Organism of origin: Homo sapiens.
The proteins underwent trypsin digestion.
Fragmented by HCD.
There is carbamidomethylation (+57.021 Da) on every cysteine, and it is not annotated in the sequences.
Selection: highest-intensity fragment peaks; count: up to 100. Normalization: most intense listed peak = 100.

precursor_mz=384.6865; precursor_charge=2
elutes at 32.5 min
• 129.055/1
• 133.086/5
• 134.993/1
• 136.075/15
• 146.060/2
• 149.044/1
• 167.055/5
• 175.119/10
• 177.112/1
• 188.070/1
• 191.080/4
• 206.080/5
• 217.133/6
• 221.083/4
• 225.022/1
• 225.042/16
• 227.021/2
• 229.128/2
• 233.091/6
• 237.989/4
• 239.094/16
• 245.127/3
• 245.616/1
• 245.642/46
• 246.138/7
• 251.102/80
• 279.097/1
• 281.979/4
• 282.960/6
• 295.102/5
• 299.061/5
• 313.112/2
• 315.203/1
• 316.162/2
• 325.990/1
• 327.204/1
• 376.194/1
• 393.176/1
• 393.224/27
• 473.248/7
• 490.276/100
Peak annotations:
175.119: y1
393.224: y3
490.276: y4
245.642: y4(2+)
279.097: b2
229.128: y2-17
376.194: y3-17
473.248: y4-17
251.102: a2
217.133: int(PF-28)
245.127: int(PF)
316.162: int(PFA)
136.075: imm(Y)
Shortlist:
#1 DYPFAR: 0.50
Measured neutral mass: 767.358 Da